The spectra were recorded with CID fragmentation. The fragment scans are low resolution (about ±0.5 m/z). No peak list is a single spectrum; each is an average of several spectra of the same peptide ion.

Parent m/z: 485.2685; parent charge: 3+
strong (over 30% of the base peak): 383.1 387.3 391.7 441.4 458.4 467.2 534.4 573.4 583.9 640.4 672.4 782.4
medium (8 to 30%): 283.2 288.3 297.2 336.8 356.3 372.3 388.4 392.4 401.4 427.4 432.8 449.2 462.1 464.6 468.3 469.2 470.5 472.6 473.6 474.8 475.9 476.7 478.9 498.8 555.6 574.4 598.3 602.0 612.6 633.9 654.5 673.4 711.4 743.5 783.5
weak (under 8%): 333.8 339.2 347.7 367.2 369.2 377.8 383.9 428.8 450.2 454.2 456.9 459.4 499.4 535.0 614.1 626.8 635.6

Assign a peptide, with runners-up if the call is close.
NHFAQLAVDAVLR - 0.99

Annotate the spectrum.
- 288.3: y2
- 387.3: y3
- 458.4: y4
- 573.4: y5
- 672.4: y6
- 336.8: y6^2
- 743.5: y7
- 372.3: y7^2
- 428.8: y8^2
- 602.0: y11^2
- 598.3: b5
- 711.4: b6
- 356.3: b6^2
- 782.4: b7
- 391.7: b7^2
- 441.4: b8^2
- 498.8: b9^2
- 534.4: b10^2
- 583.9: b11^2
- 640.4: b12^2
- 388.4: y3 M+1
- 459.4: y4 M+1
- 574.4: y5 M+1
- 673.4: y6 M+1
- 783.5: b7 M+1

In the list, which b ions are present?
b5, b6, b7, b8, b9, b10, b11 and b12.

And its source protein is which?
Probable T-complex protein 1 subunit beta (cct2, Q10147), residues 173 to 185.

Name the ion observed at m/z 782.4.
Peak m/z 782.4 -> b7: the first 7 residues (NHFAQLA), charge 1+.

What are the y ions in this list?
y2, y3, y4, y5, y6, y7, y8 and y11.